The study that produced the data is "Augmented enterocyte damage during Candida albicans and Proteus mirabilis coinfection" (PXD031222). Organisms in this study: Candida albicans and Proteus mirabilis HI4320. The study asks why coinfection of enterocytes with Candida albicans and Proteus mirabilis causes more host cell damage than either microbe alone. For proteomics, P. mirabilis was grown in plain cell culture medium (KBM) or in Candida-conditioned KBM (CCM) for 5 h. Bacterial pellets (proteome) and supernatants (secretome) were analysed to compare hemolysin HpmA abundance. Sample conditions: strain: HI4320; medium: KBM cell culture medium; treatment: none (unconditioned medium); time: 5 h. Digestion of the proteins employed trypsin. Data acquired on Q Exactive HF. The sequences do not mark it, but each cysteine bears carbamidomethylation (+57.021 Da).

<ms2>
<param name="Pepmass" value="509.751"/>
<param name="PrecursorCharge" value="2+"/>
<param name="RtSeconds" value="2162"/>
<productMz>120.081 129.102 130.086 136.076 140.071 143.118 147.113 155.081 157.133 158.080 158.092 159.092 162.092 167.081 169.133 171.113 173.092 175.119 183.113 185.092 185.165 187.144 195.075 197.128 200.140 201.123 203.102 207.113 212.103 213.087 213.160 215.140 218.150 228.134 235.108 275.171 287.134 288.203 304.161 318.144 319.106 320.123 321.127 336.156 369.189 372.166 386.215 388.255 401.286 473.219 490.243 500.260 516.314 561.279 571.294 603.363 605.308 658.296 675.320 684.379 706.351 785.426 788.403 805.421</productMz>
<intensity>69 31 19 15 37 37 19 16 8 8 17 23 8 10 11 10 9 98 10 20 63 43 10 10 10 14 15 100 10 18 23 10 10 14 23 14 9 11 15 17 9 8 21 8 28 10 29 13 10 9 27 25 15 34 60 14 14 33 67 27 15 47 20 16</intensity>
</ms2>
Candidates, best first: {"ETINAWER": "99%"}
Modified residues: none | Elemental formula: C44H67N13O15 | Calculated mass: 1017.4880 Da | Matched intensity: 27% | Cleavages seen: 6 of 7 | Species: Proteus mirabilis
Ion assignments: 158.092: y1-NH3 | 159.092: imm W | 175.119: y1 | 203.102: a2 | 213.087: b2-H2O | 287.134: y2-NH3 | 304.161: y2 | 372.166: NAW internal | 473.219: y3-NH3 | 490.243: y3 | 561.279: y4 | 658.296: y5-NH3 | 675.320: y5 | 788.403: y6
Probably co-isolated: SFTLANPNR, charge 2, m/z 510.27; its peaks: 235.108: b2 | 336.156: b3 | 386.215: y3 | 500.260: y4 | 571.294: y5 | 684.379: y6 | 785.426: y7